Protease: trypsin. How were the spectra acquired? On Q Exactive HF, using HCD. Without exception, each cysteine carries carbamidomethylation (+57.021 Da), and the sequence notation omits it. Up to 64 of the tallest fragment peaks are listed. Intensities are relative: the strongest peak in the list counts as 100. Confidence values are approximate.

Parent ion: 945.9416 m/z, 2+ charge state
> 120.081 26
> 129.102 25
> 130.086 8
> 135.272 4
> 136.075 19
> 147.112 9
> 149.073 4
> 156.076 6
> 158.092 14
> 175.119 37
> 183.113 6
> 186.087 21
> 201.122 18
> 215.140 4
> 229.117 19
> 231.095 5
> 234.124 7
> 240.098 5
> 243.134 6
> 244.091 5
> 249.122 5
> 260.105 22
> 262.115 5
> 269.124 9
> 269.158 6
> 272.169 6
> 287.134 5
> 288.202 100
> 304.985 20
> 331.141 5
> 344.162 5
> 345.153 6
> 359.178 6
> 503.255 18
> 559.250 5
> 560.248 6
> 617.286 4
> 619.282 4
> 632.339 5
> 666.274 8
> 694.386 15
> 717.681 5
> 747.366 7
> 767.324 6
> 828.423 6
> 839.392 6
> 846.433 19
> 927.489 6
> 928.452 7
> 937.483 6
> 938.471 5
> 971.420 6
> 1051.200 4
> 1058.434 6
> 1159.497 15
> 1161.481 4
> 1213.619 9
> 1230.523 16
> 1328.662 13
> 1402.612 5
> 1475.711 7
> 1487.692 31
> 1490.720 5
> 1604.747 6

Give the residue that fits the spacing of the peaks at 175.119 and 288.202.
A difference of 113.083 is observed; it matches leucine or isoleucine (L/I), residue mass 113.084.

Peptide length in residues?
15 residues in total.

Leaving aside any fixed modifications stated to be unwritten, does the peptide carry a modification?
No.

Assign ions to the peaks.
y1+ +R 175.119
y2+ +I 288.202
y5+ +KYD 694.386
y9+ 1213.619
y11+ +FD 1475.711
y12+ +E 1604.747
b2+ +NA 186.087
b3+ +T 287.134
b3-H2O+ 269.124
a2+ 158.092
imm(F) 120.081
imm(Y) 136.075

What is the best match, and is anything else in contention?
{"NATEFDFEKDKYDIR": "99%"}

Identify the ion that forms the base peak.
What appears at m/z 288.202 is y2+, namely the last 2 residues (IR), charge 1+.

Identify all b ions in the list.
b2 and b3.

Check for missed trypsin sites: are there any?
n = 2; after K9 and K11.

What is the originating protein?
MORC family CW-type zinc finger protein 3 (Morc3, F7BJB9), residues 206 to 220.